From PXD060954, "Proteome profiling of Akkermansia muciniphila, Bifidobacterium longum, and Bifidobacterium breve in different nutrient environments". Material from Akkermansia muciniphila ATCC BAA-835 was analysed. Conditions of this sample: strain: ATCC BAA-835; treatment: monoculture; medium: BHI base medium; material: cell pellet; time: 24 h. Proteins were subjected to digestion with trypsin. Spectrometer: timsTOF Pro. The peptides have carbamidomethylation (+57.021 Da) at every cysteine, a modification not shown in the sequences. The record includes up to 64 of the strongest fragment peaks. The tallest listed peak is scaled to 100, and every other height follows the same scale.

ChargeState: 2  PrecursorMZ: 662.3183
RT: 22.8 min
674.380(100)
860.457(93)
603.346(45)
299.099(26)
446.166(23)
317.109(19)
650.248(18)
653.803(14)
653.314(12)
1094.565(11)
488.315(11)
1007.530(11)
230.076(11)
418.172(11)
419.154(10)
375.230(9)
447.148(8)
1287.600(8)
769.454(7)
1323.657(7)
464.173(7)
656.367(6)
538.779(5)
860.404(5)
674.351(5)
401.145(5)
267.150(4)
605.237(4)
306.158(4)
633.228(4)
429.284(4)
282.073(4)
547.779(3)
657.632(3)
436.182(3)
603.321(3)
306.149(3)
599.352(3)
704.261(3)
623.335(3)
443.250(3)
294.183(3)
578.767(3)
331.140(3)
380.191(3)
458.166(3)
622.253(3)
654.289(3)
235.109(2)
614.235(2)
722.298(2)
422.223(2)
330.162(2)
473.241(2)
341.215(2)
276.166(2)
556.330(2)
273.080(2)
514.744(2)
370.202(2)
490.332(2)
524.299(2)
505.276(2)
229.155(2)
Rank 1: DNSFWADLVTR [99%]
Elemental formula: C59H86N16O19
Monoisotopic mass: 1322.6255 Da
Bonds covered: 8 of 10
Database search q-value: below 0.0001
From protein: Uncharacterized protein (Amuc_1601, B2ULN4)
Location: 92-102
Protein's organism: Akkermansia muciniphila
Neutral mass: 1322.622 Da
Peak identities:
| m/z | ion |
|---|---|
| 230.08 | b2 |
| 235.11 | int SF |
| 276.17 | y2 |
| 299.10 | b3-H2O |
| 317.11 | b3 |
| 375.23 | y3 |
| 422.22 | y7-NH3^2 |
| 436.18 | a4 |
| 446.17 | b4-H2O |
| 447.15 | b4-NH3 |
| 464.17 | b4 |
| 488.32 | y4 |
| 538.78 | y9-H2O^2 |
| 547.78 | y9^2 |
| 603.35 | y5 |
| 633.23 | b5-NH3 |
| 650.25 | b5 |
| 653.31 | prec-H2O^2 |
| 653.80 | prec-NH3^2 |
| 656.37 | y6-H2O |
| 674.38 | y6 |
| 704.26 | b6-NH3 |
| 860.46 | y7 |
| 1007.53 | y8 |
| 1094.57 | y9 |
Another precursor seems to contribute: DITLLLGGNPALK [z=2] - b3 330.16, b4 443.25, b5 556.33, y6 599.35, y8 769.45